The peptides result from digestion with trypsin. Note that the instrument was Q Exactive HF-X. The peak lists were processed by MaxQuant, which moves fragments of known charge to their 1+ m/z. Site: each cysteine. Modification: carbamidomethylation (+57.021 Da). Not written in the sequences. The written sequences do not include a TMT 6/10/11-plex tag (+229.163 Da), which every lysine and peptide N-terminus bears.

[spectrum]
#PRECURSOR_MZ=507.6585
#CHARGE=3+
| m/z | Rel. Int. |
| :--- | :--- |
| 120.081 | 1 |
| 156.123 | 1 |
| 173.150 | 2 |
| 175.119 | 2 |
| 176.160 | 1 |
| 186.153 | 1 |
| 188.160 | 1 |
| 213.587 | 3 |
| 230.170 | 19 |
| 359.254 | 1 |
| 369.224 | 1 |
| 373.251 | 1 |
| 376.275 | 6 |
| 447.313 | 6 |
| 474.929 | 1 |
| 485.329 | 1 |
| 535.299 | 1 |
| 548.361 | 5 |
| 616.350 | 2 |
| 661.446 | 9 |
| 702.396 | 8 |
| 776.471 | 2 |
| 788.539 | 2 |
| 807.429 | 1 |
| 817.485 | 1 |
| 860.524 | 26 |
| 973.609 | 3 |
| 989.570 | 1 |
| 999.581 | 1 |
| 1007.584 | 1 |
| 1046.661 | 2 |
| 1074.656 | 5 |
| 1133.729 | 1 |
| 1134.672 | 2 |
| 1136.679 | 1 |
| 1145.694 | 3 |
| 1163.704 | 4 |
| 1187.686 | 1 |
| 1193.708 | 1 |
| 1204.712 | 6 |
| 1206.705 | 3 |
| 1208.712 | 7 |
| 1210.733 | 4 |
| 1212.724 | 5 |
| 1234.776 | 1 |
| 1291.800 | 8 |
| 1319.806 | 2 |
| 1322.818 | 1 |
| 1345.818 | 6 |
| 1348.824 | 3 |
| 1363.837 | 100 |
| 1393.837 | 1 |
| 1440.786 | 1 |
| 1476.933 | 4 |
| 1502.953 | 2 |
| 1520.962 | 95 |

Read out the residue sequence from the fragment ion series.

Precursor (3+) at m/z 507.6585: neutral mass 1519.954 Da.

y series | from C-terminus | start H2O + H+ (19.018):
y1 376.275: +357.257 = K(+229.16)
y2 447.313: +71.038 = A
y3 548.361: +101.048 = T
y4 661.446: +113.085 = L/I
y5 776.471: +115.025 = D
y6 1133.729: +357.258 = K(+229.16)
y7 1234.776: +101.047 = T
From the end of the y ladder to the whole peptide (MH+): 286.18 = G with the terminal +229.16

Take a proton (1.007) as the start and read the b series from the N-terminus:
b? 860.524: +859.517 = a gap of unknown composition
b? 973.609: +113.085 = L/I
b? 1074.656: +101.047 = T
b? 1145.694: +71.038 = A
Last b ion to MH+ minus water: 357.26 = K(+229.16)

Sequence matched: GTKDLTAK (theoretical mass 1519.954 Da). The masses do not tell L from I, so that choice is not read from the ladders.

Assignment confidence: 99%
Labelled peaks: 230.170 = whole tag, 373.251 = b3++, 376.275 = y1, 447.313 = y2, 548.361 = y3, 661.446 = y4, 776.471 = y5, 860.524 = b4, 973.609 = b5, 1046.661 = a6, 1074.656 = b6, 1133.729 = y6, 1145.694 = b7, 1234.776 = y7, 1520.962 = parent